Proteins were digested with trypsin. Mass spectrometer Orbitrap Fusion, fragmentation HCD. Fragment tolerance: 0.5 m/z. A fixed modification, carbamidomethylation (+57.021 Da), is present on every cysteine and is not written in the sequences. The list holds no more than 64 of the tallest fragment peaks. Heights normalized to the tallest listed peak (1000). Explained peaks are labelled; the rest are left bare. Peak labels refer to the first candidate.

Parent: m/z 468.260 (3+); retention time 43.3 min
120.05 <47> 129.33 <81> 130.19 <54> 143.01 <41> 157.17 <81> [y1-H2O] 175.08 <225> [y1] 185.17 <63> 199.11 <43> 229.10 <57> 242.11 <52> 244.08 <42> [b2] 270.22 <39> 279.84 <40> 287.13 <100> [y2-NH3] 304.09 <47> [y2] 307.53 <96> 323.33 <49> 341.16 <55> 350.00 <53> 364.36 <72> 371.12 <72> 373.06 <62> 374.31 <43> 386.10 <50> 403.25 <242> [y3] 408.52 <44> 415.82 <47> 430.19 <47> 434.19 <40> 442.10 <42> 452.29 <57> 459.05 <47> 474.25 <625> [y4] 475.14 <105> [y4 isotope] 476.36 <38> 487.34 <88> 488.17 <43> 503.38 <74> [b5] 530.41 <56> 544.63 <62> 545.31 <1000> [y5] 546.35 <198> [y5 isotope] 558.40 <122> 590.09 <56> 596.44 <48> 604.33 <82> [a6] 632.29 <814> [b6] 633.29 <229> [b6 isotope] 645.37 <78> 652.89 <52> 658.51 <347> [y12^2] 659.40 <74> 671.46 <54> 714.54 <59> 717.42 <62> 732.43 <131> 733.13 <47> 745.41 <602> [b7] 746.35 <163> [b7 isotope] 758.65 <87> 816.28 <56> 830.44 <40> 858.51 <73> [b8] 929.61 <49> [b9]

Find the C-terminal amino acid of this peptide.
Arginine, R.

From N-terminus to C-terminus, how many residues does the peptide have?
Peptide length = 13 residues.

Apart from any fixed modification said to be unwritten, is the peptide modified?
No, none to report.

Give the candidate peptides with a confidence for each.
SRTGTEILAAVER [99%]